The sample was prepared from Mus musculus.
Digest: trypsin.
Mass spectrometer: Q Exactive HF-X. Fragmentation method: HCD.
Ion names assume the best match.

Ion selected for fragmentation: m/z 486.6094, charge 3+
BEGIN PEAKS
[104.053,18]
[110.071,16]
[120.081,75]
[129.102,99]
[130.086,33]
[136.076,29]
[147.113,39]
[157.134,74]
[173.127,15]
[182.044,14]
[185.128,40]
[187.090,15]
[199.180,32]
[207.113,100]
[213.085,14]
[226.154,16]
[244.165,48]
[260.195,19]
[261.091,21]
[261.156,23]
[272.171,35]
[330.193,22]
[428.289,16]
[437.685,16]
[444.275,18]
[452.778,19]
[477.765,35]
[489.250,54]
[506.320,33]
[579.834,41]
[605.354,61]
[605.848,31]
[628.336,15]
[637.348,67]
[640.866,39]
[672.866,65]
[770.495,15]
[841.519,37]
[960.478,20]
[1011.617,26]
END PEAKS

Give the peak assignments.
129.102: y1-H2O, 157.134: a2, 637.348: y12^2, 672.866: y13^2, 244.165: y2, 579.834: y11^2, 185.128: b2, 147.113: y1, 640.866: y13-CH4SO^2, 841.519: y8, 130.086: y1-NH3, 506.320: y10^2, 1011.617: y10, 104.053: imm. M, 226.154: y2-H2O, 628.336: y12-H2O^2, 770.495: y7

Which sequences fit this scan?
LADM(ox)GIAIRVASPK - 99%

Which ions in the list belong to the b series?
b2.

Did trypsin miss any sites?
1 skipped, after R9.